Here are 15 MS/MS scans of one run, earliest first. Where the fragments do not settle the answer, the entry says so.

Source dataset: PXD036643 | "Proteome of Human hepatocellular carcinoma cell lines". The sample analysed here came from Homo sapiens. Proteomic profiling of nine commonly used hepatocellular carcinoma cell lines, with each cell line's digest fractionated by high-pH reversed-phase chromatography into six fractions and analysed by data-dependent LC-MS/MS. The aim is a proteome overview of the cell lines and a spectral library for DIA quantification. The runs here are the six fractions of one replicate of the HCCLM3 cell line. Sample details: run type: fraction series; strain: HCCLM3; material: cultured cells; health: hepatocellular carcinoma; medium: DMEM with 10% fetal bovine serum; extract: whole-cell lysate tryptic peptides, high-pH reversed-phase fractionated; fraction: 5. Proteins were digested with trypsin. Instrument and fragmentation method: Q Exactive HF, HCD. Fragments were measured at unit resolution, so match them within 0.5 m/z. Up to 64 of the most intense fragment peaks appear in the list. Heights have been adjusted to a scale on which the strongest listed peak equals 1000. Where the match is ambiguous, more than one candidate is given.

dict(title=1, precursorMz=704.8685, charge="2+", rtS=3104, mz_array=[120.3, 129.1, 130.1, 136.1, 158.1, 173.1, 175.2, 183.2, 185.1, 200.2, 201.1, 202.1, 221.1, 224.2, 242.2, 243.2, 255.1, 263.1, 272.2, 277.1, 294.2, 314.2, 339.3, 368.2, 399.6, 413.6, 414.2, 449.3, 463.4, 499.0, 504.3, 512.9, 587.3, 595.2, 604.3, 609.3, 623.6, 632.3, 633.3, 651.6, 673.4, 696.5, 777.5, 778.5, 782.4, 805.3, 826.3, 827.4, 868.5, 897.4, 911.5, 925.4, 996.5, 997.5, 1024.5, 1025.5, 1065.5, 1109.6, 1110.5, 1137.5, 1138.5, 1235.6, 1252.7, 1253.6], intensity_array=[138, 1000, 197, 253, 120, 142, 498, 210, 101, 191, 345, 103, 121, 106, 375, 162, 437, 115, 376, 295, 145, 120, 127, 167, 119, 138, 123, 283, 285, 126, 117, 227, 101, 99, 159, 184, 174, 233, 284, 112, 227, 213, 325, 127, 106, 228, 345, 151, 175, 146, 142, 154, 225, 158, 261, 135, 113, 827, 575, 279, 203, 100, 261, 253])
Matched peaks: 158.1 [y1-NH3], 175.2 [y1], 221.1 [b2], 255.1 [y2-NH3], 272.2 [y2], 368.2 [b3], 463.4 [b8++ or b4-H2O], 604.3 [a5], 623.6 [y11++], 632.3 [b5], 777.5 [y7], 778.5 [y7 isotope], 826.3 [b7], 827.4 [b7 isotope], 897.4 [a8], 911.5 [y8-NH3], 925.4 [b8], 996.5 [a9], 1024.5 [b9], 1025.5 [b9 isotope], 1109.6 [a10], 1137.5 [b10], 1138.5 [b10 isotope]
Rank 1: YGFIEGHVVIPR, carrying a sodium ion in place of a proton (+21.982 Da) at an undetermined site
Match probability: 90%

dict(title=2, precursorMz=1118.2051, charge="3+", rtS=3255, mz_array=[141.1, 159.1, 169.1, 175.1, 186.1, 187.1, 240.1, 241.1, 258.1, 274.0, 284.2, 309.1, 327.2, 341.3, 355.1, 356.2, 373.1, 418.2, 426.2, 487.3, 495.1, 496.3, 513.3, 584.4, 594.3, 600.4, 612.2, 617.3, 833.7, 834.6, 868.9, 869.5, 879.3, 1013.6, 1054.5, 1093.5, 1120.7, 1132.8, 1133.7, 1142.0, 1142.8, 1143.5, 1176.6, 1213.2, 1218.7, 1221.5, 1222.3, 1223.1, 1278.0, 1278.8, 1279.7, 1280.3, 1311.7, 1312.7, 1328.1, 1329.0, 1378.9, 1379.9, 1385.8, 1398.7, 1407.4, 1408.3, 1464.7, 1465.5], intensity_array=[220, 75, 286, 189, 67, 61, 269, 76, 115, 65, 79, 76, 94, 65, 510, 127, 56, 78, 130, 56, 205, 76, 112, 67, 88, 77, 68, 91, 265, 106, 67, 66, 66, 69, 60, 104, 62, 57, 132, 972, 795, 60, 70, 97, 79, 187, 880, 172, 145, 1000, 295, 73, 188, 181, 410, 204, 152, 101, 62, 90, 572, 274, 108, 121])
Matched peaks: 159.1 [a2], 169.1 [b2-H2O], 175.1 [y1], 284.2 [b3], 327.2 [a4], 341.3 [y3-H2O], 355.1 [b4], 356.2 [b4 isotope], 426.2 [b5], 487.3 [y4], 513.3 [a6], 600.4 [y5], 833.7 [y15++], 868.9 [y16++], 1093.5 [y19++ or y30-H2O+++], 1142.0 [y20++], 1221.5 [y21++], 1278.0 [y22++], 1311.7 [y12], 1312.7 [y12 isotope], 1328.1 [y23++], 1464.7 [y26++]
Rank 1: GEPAADGTVLC(cam)PC(cam)C(cam)QAPTRPQALSTNLQLAR
Match probability: 99%
Calculated mass: 3351.6122 Da
Precursor error: -5.6 ppm

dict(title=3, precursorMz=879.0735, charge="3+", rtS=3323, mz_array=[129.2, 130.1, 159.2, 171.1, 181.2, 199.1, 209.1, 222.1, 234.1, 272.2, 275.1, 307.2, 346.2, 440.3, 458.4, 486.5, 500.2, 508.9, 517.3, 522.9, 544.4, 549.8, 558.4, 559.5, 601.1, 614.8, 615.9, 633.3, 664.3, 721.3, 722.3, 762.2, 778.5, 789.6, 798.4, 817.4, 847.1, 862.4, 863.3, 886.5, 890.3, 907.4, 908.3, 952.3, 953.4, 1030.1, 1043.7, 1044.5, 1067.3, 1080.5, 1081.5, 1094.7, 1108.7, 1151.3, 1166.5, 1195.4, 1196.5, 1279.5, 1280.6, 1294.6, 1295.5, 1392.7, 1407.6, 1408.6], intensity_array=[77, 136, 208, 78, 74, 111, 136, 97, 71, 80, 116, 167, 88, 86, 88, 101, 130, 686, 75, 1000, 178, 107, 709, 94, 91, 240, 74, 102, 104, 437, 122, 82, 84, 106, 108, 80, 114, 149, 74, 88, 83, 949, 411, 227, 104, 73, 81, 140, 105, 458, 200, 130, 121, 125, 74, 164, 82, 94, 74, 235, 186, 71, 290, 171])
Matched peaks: 130.1 [y1-NH3], 275.1 [y4++], 307.2 [y2], 500.2 [b4-NH3], 517.3 [b4], 522.9 [b8++], 558.4 [b9++], 614.8 [b10++], 664.3 [b5], 721.3 [b6], 722.3 [b6 isotope], 778.5 [b13++], 886.5 [y7], 890.3 [b7-NH3], 907.4 [b7], 908.3 [b7 isotope], 1080.5 [y9], 1081.5 [y9 isotope], 1108.7 [b19++], 1151.3 [y20-H2O++], 1195.4 [y10], 1196.5 [y10 isotope], 1294.6 [y11], 1295.5 [y11 isotope], 1407.6 [y12], 1408.6 [y12 isotope]
Rank 1: RC(cam)EAFGWHAIIVDGHSVEELC(cam)K with a sodium ion in place of a proton (+21.982 Da); the site is not settled
Match probability: 90%

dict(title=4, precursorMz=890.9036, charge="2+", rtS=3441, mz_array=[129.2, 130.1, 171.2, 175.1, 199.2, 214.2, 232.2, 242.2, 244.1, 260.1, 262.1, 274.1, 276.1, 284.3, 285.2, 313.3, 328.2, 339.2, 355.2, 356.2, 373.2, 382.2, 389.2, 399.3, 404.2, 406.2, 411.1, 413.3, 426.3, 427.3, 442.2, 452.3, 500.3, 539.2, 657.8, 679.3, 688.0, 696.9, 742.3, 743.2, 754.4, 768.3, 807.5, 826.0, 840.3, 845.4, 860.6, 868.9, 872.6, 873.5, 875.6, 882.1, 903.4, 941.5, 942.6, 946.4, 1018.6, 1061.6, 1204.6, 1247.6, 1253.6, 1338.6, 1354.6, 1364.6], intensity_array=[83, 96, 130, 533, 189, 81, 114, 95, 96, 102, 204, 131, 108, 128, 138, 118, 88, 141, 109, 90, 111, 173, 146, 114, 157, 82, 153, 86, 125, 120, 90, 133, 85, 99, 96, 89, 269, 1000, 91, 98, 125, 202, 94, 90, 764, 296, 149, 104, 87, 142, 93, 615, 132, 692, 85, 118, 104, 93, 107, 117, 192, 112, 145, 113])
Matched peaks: 175.1 [y1], 244.1 [y2-H2O], 262.1 [y2], 274.1 [b2], 382.2 [y3-NH3], 399.3 [y3], 411.1 [b3], 500.3 [y4], 539.2 [b4], 754.4 [y13++], 840.3 [b6], 882.1 [p-H2O++], 941.5 [y9], 942.6 [y9 isotope], 1253.6 [a11], 1354.6 [a12], 1364.6 [b12-H2O]
Rank 1: IC(cam)DQWDALGSLTHSR with a sodium ion in place of a proton (+21.982 Da); the site is not settled
Match probability: 90%

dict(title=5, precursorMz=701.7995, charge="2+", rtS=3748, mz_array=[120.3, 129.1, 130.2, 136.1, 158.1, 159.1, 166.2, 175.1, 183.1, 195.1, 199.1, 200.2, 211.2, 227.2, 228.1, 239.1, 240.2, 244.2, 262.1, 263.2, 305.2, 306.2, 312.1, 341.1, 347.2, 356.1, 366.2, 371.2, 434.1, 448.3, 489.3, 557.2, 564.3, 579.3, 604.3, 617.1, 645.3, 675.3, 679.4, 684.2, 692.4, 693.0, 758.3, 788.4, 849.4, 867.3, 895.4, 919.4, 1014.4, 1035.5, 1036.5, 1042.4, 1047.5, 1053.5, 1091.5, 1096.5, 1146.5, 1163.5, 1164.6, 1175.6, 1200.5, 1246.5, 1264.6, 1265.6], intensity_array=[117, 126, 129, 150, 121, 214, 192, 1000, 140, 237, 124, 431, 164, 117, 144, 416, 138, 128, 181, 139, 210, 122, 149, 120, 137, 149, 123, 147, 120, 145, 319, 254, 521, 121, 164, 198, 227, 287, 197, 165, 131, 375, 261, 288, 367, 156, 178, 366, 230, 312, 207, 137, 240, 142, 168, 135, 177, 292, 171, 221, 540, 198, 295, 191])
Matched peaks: 120.3 [F immonium], 158.1 [y1-NH3], 159.1 [W immonium], 175.1 [y1], 312.1 [b2], 341.1 [a3], 645.3 [y4 or b5], 693.0 [p-H2O++], 758.3 [y5 or b6], 895.4 [b7], 1042.4 [b8], 1091.5 [y8]
Rank 1: C(cam)EGFELHFWR, carrying a sodium ion in place of a proton (+21.982 Da) at an undetermined site
Match probability: 90%

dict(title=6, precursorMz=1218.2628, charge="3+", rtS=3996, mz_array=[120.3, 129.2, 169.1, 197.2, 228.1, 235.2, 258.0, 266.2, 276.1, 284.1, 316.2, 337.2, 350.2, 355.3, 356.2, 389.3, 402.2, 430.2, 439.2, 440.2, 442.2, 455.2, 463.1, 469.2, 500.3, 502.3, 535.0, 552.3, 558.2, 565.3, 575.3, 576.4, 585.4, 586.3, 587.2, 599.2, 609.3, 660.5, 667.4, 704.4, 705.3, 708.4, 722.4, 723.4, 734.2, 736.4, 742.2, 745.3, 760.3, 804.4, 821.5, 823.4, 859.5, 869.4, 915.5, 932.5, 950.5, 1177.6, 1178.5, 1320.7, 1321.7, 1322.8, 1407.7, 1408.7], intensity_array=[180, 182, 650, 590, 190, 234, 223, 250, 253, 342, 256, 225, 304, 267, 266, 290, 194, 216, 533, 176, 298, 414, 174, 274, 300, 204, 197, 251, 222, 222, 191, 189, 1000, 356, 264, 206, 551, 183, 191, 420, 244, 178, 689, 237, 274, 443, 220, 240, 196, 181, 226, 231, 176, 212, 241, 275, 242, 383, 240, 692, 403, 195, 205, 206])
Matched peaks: 276.1 [y2], 389.3 [y3], 430.2 [b5-NH3], 558.2 [b6-NH3], 575.3 [b6], 585.4 [y5], 586.3 [y5 isotope], 660.5 [b14++], 704.4 [y13++ or y6-H2O], 722.4 [y6], 723.4 [y6 isotope], 804.4 [b8], 821.5 [y7], 932.5 [b10], 950.5 [y8], 1320.7 [y12], 1321.7 [y12 isotope], 1407.7 [y13 or b30-H2O++]
Rank 1: GAGFNQNN(deam)GAGSENFGLGVVPVSASPSSVEVHPVLEK
Match probability: 75%
Runners-up: GAGFNQN(deam)NGAGSENFGLGVVPVSASPSSVEVHPVLEK [5%]; none of these [20%]
The fragments leave the site open.

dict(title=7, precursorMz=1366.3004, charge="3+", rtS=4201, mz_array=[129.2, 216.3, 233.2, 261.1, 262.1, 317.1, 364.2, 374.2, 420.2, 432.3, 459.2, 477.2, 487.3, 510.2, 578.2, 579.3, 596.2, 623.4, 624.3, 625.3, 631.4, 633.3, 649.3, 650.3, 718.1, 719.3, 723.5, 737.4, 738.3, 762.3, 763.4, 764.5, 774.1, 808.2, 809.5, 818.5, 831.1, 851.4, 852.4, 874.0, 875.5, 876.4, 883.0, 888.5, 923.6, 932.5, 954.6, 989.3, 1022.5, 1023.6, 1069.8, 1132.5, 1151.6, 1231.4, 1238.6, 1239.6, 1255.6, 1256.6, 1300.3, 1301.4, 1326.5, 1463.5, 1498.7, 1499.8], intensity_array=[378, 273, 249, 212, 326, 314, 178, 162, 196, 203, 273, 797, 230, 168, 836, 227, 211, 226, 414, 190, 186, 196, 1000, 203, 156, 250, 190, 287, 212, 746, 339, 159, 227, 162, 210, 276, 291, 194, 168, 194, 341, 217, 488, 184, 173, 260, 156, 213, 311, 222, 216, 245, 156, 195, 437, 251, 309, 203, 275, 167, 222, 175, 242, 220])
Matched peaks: 262.1 [y2], 317.1 [b3], 420.2 [y4], 459.2 [y5-H2O], 477.2 [y5], 578.2 [y6], 579.3 [y6 isotope], 633.3 [b6], 649.3 [y7], 650.3 [y7 isotope], 762.3 [y8], 763.4 [y8 isotope], 818.5 [b16++], 875.5 [y9], 876.4 [y9 isotope], 883.0 [b17++], 932.5 [b18++], 989.3 [b19++], 1022.5 [y10], 1023.6 [y10 isotope], 1151.6 [y11], 1231.4 [y22++], 1238.6 [y12], 1239.6 [y12 isotope], 1255.6 [b12 or b35+++], 1300.3 [b24++], 1326.5 [b13], 1463.5 [b14], 1498.7 [y14], 1499.8 [y14 isotope]
Rank 1: SN(deam)NTSKPSHSVDAHTAEVNC(cam)LSFNPYSEFILATGSADK
Match probability: 60%
Runners-up: SNN(deam)TSKPSHSVDAHTAEVNC(cam)LSFNPYSEFILATGSADK [40%]
The fragments leave the site open.

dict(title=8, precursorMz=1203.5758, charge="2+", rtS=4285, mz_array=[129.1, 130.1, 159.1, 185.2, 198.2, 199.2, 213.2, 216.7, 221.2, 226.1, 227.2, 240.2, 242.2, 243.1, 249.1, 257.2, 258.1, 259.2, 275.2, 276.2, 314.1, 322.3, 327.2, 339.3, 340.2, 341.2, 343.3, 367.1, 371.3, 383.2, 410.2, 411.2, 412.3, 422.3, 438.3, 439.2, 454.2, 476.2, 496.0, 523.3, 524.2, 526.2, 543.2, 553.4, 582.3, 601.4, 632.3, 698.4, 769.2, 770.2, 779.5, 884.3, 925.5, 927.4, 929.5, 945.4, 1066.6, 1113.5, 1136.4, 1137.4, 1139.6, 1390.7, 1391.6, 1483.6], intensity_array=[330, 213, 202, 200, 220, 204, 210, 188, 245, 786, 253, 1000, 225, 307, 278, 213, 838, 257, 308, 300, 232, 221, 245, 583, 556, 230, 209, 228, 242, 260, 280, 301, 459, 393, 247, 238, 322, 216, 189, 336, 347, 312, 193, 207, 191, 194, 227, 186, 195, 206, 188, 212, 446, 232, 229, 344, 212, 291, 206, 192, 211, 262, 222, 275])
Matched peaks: 129.1 [y1-H2O], 240.2 [b3-H2O], 257.2 [y2-H2O], 258.1 [b3], 275.2 [y2], 343.3 [a4], 371.3 [b4], 410.2 [b5-H2O], 422.3 [y3], 523.3 [y4], 925.5 [b9], 1139.6 [b11], 1483.6 [b15]
Rank 1: GSLLGC(cam)SIDITSAADSEAITFQK with a sodium ion in place of a proton (+21.982 Da) (unlocalised)
Match probability: 40%
Runners-up: none of these [60%]

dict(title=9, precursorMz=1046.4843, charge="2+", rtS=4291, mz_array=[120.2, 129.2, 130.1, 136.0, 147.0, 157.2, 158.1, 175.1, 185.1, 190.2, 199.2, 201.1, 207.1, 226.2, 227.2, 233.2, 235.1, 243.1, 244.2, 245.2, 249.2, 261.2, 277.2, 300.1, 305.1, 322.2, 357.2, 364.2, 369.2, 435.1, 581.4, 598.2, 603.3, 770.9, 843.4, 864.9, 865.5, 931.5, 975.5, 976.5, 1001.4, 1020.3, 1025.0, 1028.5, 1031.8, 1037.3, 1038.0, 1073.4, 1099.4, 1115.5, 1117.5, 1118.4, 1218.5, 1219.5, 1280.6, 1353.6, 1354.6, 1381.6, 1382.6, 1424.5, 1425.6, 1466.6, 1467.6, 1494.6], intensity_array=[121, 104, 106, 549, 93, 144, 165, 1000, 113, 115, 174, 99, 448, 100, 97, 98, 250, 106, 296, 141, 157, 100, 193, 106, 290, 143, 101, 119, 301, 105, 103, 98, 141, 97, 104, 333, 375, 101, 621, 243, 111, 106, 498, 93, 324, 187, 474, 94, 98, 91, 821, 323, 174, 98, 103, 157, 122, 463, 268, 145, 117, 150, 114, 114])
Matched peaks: 120.2 [F immonium], 136.0 [Y immonium], 157.2 [y1-H2O], 158.1 [y1-NH3], 175.1 [y1], 207.1 [a2], 235.1 [b2], 305.1 [y2-NH3], 322.2 [y2], 364.2 [b3], 581.4 [y4-NH3], 598.2 [y4], 770.9 [y13++], 864.9 [y15++], 975.5 [y7], 976.5 [y7 isotope], 1037.3 [p-H2O++], 1099.4 [b11-H2O], 1117.5 [b11], 1118.4 [b11 isotope], 1218.5 [b12], 1219.5 [b12 isotope], 1353.6 [a13], 1381.6 [b13], 1382.6 [b13 isotope], 1466.6 [a14], 1494.6 [b14]
Rank 1: SFESTVGQGSDTYIYIFR, carrying a sodium ion in place of a proton (+21.982 Da) at an undetermined site
Match probability: 90%

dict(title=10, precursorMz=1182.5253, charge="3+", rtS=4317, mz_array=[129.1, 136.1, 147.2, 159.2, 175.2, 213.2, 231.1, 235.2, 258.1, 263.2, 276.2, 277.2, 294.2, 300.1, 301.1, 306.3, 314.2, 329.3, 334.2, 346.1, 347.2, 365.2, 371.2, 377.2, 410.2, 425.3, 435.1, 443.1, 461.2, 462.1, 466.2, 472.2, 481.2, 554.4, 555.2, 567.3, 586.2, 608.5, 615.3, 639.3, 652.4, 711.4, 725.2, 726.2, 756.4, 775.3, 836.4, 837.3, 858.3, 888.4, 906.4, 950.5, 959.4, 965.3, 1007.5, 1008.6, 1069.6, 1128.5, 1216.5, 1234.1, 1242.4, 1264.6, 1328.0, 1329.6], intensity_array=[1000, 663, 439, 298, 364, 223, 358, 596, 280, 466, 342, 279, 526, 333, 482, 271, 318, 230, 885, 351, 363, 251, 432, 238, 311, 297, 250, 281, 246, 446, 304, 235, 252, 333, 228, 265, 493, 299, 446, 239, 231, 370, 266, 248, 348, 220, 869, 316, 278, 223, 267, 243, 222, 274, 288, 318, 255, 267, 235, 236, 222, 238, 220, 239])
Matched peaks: 129.1 [y1-H2O], 136.1 [Y immonium], 147.2 [y1], 258.1 [b2-H2O], 276.2 [b2], 294.2 [y2], 347.2 [b3], 365.2 [y3], 462.1 [b4], 466.2 [y4], 652.4 [y6], 756.4 [b6], 836.4 [y8], 837.3 [y8 isotope], 950.5 [y9], 965.3 [b24+++], 1216.5 [b10], 1234.1 [b20++], 1329.6 [b11]
Rank 1: KFADFFEDDTISEYIYHC(cam)NAQNPSGETAFK at M+1
Match probability: 95%
Calculated mass: 3543.5565 Da

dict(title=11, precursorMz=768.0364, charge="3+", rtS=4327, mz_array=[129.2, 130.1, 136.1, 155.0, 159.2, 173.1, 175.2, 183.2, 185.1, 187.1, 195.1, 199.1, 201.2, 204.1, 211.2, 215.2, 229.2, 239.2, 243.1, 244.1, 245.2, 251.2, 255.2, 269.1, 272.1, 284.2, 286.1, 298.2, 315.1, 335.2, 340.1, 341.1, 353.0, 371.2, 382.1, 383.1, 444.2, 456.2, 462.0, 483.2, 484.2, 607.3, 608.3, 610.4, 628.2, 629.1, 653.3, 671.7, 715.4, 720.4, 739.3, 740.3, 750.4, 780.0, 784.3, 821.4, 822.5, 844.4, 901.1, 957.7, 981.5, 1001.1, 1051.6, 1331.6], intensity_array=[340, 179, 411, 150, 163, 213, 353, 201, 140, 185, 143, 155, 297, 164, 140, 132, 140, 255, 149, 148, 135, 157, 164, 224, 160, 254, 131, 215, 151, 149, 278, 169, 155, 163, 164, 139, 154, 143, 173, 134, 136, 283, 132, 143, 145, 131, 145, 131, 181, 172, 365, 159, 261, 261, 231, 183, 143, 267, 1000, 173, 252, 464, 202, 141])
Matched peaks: 173.1 [a2], 175.2 [y1], 183.2 [b2-H2O], 201.2 [b2], 255.2 [y2-NH3], 272.1 [y2], 284.2 [b3-H2O], 371.2 [b4-H2O], 484.2 [b5-H2O], 607.3 [y5], 608.3 [y5 isotope], 720.4 [y6], 780.0 [y13++], 821.4 [y7], 844.4 [y14++], 901.1 [y15++], 957.7 [y16++], 981.5 [y8], 1001.1 [y17++], 1051.6 [y18++]
Rank 1: EATSILEENQALC(cam)TITSFPR with a sodium ion in place of a proton (+21.982 Da); the site is not settled
Match probability: 90%

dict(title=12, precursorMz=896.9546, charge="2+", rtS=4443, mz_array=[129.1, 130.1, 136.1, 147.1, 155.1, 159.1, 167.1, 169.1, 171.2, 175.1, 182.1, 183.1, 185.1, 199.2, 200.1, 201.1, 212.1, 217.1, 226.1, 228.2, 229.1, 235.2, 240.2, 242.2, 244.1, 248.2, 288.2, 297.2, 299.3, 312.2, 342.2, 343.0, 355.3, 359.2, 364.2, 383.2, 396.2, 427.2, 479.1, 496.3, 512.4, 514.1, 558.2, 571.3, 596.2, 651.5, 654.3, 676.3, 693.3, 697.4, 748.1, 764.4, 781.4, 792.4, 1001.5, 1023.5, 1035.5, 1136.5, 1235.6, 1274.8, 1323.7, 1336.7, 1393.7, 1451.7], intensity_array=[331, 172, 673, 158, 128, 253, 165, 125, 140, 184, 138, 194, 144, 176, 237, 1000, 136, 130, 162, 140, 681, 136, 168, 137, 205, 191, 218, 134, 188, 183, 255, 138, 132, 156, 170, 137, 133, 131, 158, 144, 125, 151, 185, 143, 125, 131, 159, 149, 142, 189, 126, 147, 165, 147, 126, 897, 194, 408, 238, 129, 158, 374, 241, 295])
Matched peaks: 129.1 [y1-H2O], 136.1 [Y immonium], 147.1 [y1], 201.1 [a2], 229.1 [b2], 248.2 [y2], 342.2 [b3], 496.3 [y4-NH3], 512.4 [y8++], 558.2 [b5], 676.3 [y5], 1023.5 [y8], 1136.5 [y9], 1235.6 [y10], 1336.7 [y11], 1451.7 [y12]
Rank 1: DLLDTVLPHLYNETK + a sodium ion in place of a proton (+21.982 Da) (site open)
Match probability: 90%

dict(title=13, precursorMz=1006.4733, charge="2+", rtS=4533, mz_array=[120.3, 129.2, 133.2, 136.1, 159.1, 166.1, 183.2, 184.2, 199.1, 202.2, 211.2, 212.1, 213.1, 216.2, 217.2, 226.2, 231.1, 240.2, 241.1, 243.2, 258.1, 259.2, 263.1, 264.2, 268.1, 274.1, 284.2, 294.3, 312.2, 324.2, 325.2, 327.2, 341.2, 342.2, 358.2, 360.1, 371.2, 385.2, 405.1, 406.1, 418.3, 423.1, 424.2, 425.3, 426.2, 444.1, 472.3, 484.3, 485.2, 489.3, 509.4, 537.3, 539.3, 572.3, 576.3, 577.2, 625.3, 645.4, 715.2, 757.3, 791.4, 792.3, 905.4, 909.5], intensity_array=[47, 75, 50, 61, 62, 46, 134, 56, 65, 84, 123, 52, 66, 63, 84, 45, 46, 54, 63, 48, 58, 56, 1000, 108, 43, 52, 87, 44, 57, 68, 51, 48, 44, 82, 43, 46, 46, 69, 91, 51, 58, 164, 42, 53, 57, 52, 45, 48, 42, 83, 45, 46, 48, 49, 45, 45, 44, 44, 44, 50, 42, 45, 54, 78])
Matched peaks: 166.1 [y1], 202.2 [b2], 231.1 [a3], 241.1 [b3-H2O], 263.1 [y2], 342.2 [b4-H2O], 360.1 [b4], 405.1 [y3-H2O], 423.1 [y3], 424.2 [y3 isotope], 489.3 [b5-H2O], 576.3 [b6-H2O], 791.4 [b8-H2O], 792.3 [b8-NH3], 905.4 [b9-NH3]
Rank 1: NSGTFSSQIENTPILC(cam)PF
Match probability: 90%
Calculated mass: 2010.9357 Da
Precursor error: -1.8 ppm

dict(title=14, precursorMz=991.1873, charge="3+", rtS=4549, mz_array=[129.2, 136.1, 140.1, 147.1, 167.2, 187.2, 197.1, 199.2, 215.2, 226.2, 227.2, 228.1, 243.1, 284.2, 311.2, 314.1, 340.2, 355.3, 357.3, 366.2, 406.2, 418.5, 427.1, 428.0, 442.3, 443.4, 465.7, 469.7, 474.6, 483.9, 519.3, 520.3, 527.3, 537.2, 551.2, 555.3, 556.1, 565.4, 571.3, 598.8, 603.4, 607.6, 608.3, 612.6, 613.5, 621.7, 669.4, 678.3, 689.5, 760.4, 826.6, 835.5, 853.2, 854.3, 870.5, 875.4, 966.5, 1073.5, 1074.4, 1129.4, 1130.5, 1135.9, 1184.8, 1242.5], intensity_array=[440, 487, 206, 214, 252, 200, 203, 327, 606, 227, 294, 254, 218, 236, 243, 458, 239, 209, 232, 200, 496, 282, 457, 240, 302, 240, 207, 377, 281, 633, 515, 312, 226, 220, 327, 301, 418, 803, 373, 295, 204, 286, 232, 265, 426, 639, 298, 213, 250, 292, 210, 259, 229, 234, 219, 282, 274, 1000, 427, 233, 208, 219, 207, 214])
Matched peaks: 129.2 [y1-H2O], 136.1 [Y immonium], 147.1 [y1], 215.2 [a2], 243.1 [b2], 340.2 [b3-H2O], 406.2 [y4], 427.1 [b7++], 483.9 [b8++], 519.3 [y5], 537.2 [y11++], 565.4 [b9++], 621.7 [b10++], 678.3 [b11++], 689.5 [y7], 760.4 [y8], 853.2 [b7], 875.4 [y9], 966.5 [b8], 1073.5 [y11], 1074.4 [y11 isotope], 1129.4 [b9], 1130.5 [b9 isotope], 1242.5 [b10]
Rank 1: EIDKN(deam)DHLYILLSTLEPTDAGILGTTK
Match probability: 95%
Calculated mass: 2970.5437 Da
Precursor error: -1.2 ppm

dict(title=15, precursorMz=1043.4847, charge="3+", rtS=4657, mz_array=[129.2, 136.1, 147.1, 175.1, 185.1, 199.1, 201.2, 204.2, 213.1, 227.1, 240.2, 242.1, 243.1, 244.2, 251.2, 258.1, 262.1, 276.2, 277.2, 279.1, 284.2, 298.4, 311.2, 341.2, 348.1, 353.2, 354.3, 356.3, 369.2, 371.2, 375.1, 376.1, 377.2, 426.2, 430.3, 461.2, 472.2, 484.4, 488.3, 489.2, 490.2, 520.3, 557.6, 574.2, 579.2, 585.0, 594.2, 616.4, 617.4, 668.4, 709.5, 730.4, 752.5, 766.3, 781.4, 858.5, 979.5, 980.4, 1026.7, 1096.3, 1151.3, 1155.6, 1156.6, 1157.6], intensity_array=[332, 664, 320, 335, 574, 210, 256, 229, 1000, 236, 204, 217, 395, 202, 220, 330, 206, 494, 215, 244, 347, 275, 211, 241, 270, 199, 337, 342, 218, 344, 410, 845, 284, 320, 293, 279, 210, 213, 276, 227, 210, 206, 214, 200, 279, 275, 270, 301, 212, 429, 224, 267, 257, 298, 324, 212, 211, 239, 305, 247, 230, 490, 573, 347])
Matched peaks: 129.2 [y1-H2O], 136.1 [Y immonium], 147.1 [y1], 251.2 [a2], 276.2 [y2], 279.1 [b2], 375.1 [y3], 376.1 [b3-NH3], 377.2 [b3-NH3 isotope], 488.3 [y4], 616.4 [y5], 730.4 [y6], 766.3 [b7], 858.5 [y7], 1026.7 [b18-H2O++], 1096.3 [b10], 1155.6 [y10]
Rank 1: FMNSGQTC(cam)VAPDYILC(cam)DPSIQNQIVEK at M+1
Match probability: 85%
Runners-up: none of these [15%]
Calculated mass: 3126.4460 Da